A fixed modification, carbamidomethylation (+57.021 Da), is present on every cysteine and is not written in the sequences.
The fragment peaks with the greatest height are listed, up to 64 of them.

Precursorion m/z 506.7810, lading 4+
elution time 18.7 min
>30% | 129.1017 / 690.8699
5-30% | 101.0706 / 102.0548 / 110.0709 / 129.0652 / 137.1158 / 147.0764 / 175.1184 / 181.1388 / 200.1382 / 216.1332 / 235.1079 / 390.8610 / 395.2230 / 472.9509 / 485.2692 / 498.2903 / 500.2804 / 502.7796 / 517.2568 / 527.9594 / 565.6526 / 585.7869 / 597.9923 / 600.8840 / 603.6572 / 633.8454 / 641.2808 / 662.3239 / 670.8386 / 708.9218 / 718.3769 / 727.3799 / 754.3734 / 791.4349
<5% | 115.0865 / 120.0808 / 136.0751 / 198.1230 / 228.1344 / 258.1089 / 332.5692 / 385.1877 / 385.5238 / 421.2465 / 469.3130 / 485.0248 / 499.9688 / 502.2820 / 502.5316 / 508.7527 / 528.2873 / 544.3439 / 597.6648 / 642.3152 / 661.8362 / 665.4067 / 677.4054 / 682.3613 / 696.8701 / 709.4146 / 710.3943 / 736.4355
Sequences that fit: {"SKNLKLGIHEDSTNRRR": "99%"}
PTMs: none
Theoretical neutral mass: 2023.1035 Da
Protein match: Heat shock protein HSP 90-beta (HSP90AB1, P08238)
Location: 434-450
Protein's organism: Homo sapiens
Observed mass: 2023.095 Da
Order not fixed by the main ion series: G7-I8, E10-D11, S12-R16
Peak labels:
175.1184	y1
727.3799	y12++
670.8386	y11++
395.2230	y6++
216.1332	b2
585.7869	y9++
390.8610	y9+++
102.0548	immonium E
603.6572	y15+++
110.0709	immonium H
517.2568	y8++
502.7796	p-H2O++++ iso2
662.3239	y11-NH3++
718.3769	y12-H2O++
527.9594	y13+++
565.6526	y14+++
791.4349	y13++
502.5316	p-H2O++++ iso1
502.2820	p-H2O++++
485.0248	y16++++
661.8362	y11-H2O++
198.1230	b2-H2O
469.3130	int. NLKL

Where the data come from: Sample organism: Homo sapiens. Experimental condition: material: cell lysate; method: SILAC, Q Exactive; silac pair: MCF-10A vs MCF-7. Fragmented using HCD.